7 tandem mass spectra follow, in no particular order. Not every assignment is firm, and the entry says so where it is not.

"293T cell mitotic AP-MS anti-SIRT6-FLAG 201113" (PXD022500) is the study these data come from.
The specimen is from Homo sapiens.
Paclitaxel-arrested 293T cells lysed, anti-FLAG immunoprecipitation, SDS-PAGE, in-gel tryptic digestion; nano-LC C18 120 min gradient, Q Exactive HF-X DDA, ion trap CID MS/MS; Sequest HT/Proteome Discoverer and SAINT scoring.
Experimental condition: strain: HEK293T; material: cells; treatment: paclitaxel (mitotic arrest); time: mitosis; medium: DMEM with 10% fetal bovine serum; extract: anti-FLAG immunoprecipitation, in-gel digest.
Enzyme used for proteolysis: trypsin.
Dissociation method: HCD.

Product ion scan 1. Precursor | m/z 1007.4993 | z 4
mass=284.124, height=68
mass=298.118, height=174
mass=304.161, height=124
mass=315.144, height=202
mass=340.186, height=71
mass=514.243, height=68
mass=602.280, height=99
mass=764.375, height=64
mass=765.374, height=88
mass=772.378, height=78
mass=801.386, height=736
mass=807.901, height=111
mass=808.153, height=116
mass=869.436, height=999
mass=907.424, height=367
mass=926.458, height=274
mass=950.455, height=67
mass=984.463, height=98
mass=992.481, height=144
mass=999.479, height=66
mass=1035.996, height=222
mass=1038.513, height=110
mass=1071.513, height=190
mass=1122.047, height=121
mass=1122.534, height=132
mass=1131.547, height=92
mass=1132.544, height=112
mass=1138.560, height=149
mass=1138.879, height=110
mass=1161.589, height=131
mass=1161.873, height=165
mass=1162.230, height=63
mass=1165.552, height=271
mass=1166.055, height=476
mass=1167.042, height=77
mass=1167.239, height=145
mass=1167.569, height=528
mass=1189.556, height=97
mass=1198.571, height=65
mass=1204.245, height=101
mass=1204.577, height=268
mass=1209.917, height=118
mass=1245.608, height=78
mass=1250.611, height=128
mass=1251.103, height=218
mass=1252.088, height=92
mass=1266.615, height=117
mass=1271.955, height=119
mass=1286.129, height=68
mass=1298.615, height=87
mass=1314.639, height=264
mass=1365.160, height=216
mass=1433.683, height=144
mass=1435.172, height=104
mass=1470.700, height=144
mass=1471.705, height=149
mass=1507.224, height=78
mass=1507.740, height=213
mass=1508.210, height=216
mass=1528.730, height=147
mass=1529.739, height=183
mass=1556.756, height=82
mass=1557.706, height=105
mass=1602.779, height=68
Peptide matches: unassigned

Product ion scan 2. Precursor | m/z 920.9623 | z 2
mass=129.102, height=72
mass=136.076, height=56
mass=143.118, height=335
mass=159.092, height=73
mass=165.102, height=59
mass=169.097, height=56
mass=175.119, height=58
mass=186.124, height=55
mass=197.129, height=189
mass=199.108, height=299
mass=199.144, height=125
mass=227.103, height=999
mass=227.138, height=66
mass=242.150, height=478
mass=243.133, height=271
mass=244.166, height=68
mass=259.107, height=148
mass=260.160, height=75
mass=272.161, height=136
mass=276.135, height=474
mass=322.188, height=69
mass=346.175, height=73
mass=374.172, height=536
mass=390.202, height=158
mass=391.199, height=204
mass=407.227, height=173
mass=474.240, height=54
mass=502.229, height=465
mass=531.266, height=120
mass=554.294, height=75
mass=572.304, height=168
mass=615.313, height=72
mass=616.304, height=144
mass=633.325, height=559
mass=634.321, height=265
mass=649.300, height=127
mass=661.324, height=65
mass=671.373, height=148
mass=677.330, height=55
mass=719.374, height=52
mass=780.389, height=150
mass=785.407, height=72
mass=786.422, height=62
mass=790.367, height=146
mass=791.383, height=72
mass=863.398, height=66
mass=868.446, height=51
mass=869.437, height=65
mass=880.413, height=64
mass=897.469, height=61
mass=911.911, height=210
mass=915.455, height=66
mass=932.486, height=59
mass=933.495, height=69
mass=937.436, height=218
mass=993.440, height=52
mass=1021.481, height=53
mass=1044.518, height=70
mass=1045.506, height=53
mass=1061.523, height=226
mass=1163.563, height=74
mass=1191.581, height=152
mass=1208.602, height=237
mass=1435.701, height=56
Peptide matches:
* LTGK[Carbamidomethyl]DVNFEFPEFQL: unlikely
* [Carbamidomethyl]-LTGKDVNFEFPEFQL: unlikely
* LTGKD[Carbamidomethyl]VNFEFPEFQL: unlikely
Same sequence; the site is what is uncertain.
Assignments under the best match: 197.129 -> b2-H2O+ | 242.150 -> y2-H2O+ | 243.133 -> y2-NH3+ | 244.166 -> a3+ | 260.160 -> y2+ | 272.161 -> b3+ | 374.172 -> EFP internal | 390.202 -> y3-NH3+ | 407.227 -> y3+ | 502.229 -> PEFQ internal | 531.266 -> b9++ | 554.294 -> b5-H2O+ | 572.304 -> b5+ | 615.313 -> y5-H2O+ | 616.304 -> y5-NH3+ | 633.325 -> y5+ | 671.373 -> b6+ | 780.389 -> y6+ | 785.407 -> b7+ | 791.383 -> b13++ | 915.455 -> b8-NH3+ | 932.486 -> b8+ | 933.495 -> b8+ 13C | 1061.523 -> b9+ | 1191.581 -> b10-NH3+ | 1208.602 -> b10+

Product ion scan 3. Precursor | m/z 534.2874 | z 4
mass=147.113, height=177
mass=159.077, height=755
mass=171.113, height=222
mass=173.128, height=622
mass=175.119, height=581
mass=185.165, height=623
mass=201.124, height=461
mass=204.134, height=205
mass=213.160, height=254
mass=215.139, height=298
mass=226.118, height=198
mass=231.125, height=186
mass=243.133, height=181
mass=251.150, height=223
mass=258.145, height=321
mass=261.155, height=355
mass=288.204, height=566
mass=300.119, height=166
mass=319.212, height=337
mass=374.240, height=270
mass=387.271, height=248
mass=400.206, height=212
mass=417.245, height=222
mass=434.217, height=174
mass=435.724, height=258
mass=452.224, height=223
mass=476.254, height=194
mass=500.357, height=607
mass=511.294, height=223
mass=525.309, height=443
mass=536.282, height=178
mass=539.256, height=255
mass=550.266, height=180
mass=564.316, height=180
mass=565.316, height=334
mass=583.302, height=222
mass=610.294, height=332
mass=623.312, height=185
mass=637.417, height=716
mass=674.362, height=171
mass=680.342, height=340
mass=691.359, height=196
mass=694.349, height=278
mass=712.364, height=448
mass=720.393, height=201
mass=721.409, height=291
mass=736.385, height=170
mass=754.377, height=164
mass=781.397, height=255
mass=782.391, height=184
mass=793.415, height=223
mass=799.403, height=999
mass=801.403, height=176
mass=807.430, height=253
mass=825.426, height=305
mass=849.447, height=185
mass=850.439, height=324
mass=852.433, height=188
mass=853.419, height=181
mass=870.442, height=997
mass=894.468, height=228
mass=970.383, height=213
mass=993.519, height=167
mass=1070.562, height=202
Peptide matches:
* SAVADKHELLSLASSNH[Carbamidomethyl]LGK: possible
* SAVADKHELLSLASSNHLGK[Carbamidomethyl]: unlikely
Same sequence; the site is what is uncertain.
Assignments under the best match: 147.113 -> y1+ | 159.077 -> b2+ | 204.134 -> y2+ | 258.145 -> b3+ | 400.206 -> y7++ | 435.724 -> y8++ | 452.224 -> ADKH internal | 476.254 -> b9++ | 511.294 -> y4+ | 564.316 -> y15+++ | 691.359 -> b7-H2O+ | 712.364 -> y6+ | 781.397 -> y7-H2O+ | 782.391 -> y7-NH3+ | 799.403 -> y7+ | 852.433 -> y8-H2O+ | 853.419 -> y8-NH3+ | 870.442 -> y8+ | 894.468 -> y16-H2O++ | 1070.562 -> y10+

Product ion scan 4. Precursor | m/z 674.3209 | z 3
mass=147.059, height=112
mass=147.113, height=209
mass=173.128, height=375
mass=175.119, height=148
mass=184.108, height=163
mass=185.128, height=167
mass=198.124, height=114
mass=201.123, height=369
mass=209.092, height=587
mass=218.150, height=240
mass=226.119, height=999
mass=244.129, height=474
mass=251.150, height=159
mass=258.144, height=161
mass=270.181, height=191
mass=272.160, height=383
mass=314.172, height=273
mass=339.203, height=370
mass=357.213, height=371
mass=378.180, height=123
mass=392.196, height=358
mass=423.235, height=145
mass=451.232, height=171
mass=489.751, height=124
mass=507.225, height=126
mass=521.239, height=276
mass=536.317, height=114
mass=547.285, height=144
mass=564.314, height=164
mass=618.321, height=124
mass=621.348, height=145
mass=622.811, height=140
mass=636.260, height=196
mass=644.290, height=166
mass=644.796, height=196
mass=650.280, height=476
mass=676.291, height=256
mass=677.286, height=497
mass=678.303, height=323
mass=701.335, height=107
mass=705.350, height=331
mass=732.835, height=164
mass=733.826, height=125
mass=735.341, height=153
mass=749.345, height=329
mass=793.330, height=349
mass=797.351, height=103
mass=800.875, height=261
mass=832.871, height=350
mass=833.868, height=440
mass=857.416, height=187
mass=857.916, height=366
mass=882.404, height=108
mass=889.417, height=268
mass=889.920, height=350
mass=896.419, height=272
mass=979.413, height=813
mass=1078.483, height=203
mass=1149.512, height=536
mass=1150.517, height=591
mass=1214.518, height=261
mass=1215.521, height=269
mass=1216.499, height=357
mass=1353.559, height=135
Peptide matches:
* DKLAELHGNM[Oxidation]FVEEC[Propionamide]AK: probable
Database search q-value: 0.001
Assignments: 147.113 -> y1+ | 201.123 -> y2-NH3+ | 218.150 -> y2+ | 226.119 -> b2-H2O+ | 244.129 -> b2+ | 314.172 -> LAE internal | 339.203 -> b3-H2O+ | 357.213 -> b3+ | 392.196 -> y3+ | 451.232 -> AELH internal | 489.751 -> b9++ | 521.239 -> y4+ | 644.290 -> y11-CH4SO++ | 644.796 -> y11-CH4SO++ 13C | 650.280 -> y5+ | 676.291 -> y11++ | 732.835 -> y12++ | 749.345 -> y6+ | 797.351 -> y13++ | 800.875 -> y14-CH4SO++ | 832.871 -> y14++ | 857.416 -> y15-CH4SO++ | 857.916 -> y15-CH4SO++ 13C | 889.417 -> y15++ | 889.920 -> y15++ 13C | 896.419 -> y7+ | 1150.517 -> y10-CH4SO+ | 1214.518 -> y10+ | 1215.521 -> y10+ 13C

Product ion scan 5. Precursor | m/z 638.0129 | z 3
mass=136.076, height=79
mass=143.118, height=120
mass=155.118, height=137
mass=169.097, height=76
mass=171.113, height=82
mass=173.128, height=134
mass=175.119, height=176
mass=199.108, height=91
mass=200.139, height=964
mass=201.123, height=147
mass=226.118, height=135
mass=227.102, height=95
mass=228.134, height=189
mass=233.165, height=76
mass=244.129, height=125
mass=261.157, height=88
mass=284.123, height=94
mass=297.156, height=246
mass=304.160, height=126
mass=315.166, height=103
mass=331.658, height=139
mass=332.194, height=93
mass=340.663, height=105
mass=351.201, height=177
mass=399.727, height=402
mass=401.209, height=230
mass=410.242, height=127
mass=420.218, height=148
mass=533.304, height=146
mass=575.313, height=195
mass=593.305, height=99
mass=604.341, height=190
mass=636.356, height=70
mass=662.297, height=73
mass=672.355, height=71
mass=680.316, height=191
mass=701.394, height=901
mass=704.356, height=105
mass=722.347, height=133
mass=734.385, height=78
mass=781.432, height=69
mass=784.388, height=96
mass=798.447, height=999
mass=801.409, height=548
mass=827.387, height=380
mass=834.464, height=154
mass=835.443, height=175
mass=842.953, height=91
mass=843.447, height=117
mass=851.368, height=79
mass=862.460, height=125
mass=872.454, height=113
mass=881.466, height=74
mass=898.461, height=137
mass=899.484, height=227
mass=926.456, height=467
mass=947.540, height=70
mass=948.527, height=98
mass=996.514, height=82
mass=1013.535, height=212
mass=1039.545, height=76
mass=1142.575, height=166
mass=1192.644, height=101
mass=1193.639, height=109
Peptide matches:
* [Carbamidomethyl]-GLSLVDKENTPPALSGTR: likely
Assignments: 169.097 -> PA internal | 171.113 -> TP-CO internal | 173.128 -> LS-CO internal | 175.119 -> y1+ | 199.108 -> TP internal | 200.139 -> a2+ | 201.123 -> LS internal | 228.134 -> b2+ | 244.129 -> DK internal | 297.156 -> b3-H2O+ | 315.166 -> b3+ | 351.201 -> y7++ | 399.727 -> y8++ | 410.242 -> b4-H2O+ | 420.218 -> y4+ | 533.304 -> y5+ | 604.341 -> y6+ | 701.394 -> y7+ | 798.447 -> y8+ | 842.953 -> y16++ | 843.447 -> y16++ 13C | 881.466 -> b8-H2O+ | 899.484 -> b8+ | 1013.535 -> b9+ | 1142.575 -> y11+

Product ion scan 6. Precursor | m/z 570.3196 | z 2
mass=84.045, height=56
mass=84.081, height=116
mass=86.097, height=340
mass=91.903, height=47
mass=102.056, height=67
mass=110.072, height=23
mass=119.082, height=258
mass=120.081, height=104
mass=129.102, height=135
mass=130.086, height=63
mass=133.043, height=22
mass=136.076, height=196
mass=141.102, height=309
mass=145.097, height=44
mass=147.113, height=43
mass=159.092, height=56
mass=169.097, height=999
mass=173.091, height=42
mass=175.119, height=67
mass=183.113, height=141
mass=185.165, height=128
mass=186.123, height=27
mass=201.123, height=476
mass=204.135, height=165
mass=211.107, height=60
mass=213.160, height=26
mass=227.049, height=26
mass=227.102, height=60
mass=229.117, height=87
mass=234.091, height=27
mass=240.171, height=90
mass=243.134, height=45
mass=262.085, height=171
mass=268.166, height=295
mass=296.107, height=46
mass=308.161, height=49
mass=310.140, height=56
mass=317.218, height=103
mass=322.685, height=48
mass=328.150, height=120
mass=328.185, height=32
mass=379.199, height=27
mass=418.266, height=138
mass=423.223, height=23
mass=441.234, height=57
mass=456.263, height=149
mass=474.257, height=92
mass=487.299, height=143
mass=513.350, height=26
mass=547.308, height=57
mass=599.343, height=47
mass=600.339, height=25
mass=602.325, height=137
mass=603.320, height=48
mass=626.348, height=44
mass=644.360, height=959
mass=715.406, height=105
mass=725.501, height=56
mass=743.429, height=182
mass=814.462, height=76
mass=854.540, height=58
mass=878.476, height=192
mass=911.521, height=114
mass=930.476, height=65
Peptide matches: unassigned

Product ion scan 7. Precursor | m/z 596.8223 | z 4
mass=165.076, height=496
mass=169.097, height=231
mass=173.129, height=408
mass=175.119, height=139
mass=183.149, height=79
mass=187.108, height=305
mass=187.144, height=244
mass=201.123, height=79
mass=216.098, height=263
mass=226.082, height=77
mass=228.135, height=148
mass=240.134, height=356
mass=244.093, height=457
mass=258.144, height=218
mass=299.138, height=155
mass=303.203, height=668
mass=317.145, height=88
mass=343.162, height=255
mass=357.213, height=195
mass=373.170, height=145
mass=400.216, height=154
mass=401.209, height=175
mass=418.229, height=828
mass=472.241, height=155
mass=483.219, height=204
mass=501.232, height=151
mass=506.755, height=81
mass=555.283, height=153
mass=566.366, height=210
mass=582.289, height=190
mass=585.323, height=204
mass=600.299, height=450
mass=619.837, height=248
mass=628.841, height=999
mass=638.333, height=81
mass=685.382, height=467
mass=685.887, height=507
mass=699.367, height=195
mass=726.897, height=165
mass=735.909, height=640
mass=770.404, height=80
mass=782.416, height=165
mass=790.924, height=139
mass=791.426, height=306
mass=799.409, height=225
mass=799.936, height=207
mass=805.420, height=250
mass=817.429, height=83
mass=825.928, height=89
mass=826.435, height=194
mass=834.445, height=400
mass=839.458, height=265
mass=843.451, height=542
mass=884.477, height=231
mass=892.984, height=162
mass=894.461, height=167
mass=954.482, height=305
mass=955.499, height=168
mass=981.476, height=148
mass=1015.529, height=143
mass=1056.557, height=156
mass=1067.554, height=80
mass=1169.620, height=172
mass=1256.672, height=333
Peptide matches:
* VSAVDQVSQTISLTRPFHN[Deamidated]GVK: confident
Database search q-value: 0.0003
Assignments: 169.097 -> b2-H2O+ | 173.129 -> IS-CO internal | 187.108 -> b2+ | 201.123 -> IS internal | 216.098 -> SQ internal | 228.135 -> QV internal | 240.134 -> b3-H2O+ | 244.093 -> DQ internal | 258.144 -> b3+ | 303.203 -> y3+ | 317.145 -> SQT internal | 343.162 -> VDQ internal | 357.213 -> b4+ | 373.170 -> SAVD internal | 400.216 -> y4-H2O+ | 418.229 -> y4+ | 472.241 -> b5+ | 555.283 -> y5+ | 582.289 -> b6-H2O+ | 585.323 -> y10++ | 600.299 -> b6+ | 619.837 -> y11-H2O++ | 628.841 -> y11++ | 685.382 -> y12++ | 685.887 -> y12++ 13C | 699.367 -> b7+ | 726.897 -> y13-H2O++ | 735.909 -> y13++ | 790.924 -> y14-H2O++ | 791.426 -> y14-NH3++ | 799.409 -> y7+ | 799.936 -> y14++ | 834.445 -> y15-H2O++ | 843.451 -> y15++ | 884.477 -> y16-NH3++ | 892.984 -> y16++ | 1056.557 -> y9+ | 1256.672 -> y11+